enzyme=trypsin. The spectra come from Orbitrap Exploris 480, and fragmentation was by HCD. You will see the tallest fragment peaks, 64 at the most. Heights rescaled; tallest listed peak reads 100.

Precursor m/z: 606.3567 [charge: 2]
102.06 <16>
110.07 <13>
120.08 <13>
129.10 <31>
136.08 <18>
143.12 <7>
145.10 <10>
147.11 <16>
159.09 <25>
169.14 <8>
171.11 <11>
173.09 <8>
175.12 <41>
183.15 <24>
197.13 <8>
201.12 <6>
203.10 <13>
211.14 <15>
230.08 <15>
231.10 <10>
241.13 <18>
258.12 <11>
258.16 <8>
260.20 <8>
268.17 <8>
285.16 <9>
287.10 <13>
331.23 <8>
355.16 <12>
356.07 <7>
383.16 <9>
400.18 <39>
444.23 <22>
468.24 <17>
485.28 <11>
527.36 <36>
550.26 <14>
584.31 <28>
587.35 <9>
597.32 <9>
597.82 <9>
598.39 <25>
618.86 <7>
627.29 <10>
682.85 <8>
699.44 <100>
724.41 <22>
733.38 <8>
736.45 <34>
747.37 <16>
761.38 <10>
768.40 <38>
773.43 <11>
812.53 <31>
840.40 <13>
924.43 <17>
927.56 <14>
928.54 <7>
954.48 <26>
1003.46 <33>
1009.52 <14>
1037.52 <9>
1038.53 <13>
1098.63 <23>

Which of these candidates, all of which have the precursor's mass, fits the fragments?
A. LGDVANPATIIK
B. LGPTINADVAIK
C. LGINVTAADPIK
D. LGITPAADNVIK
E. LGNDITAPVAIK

E, i.e. LGNDITAPVAIK. Counting the matched b and y ions gives 4 for A, 6 for B, 4 for C, 4 for D and 12 for E.

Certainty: almost certain, 99%
Interpreted peaks: y1-18 129.10, a2 143.12, y1 147.11, b2 171.11, y2 260.20, internal APV 268.17, b3 285.16, internal GND 287.10, y3 331.23, b4-17 383.16, b4 400.18, y5 527.36, y6 598.39, y7 699.44, y8 812.53, y9 927.56, y11 1098.63